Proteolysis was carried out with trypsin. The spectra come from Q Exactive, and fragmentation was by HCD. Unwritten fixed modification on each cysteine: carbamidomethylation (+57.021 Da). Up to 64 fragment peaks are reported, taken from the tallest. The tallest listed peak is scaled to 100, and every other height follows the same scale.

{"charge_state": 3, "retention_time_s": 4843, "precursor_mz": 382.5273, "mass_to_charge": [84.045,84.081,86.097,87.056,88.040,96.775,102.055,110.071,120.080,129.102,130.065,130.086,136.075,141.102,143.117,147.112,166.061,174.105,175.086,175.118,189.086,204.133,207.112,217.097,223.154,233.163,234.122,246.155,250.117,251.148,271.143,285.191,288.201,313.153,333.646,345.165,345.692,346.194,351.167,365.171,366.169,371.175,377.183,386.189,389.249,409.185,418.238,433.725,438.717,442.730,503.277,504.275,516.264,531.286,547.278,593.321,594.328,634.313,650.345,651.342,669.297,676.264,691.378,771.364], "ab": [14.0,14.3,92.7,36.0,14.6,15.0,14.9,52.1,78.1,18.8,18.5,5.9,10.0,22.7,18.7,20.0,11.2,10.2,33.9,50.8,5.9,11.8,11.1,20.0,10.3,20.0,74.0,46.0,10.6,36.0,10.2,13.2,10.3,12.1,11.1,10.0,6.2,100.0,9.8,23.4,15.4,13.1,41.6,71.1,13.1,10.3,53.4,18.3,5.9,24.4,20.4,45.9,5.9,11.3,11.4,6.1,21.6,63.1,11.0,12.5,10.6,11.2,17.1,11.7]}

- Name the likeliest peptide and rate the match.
  NFLHSEATAR, 0.99

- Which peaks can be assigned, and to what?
  175.12	y1
246.16	y2
174.11	y3 2+
418.24	y4
547.28	y5
634.31	y6
771.36	y7
386.19	y7 2+
442.73	y8 2+
516.26	y9 2+
377.18	y7-H2O 2+
433.73	y8-H2O 2+
87.06	a1
234.12	a2
223.15	internal-LH-CO
251.15	internal-LH
84.05	immonium E-H2O
86.10	immonium L/I
102.06	immonium E
110.07	immonium H
120.08	immonium F

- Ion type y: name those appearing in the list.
  y1, y2, y3, y4, y5, y6, y7, y8 and y9.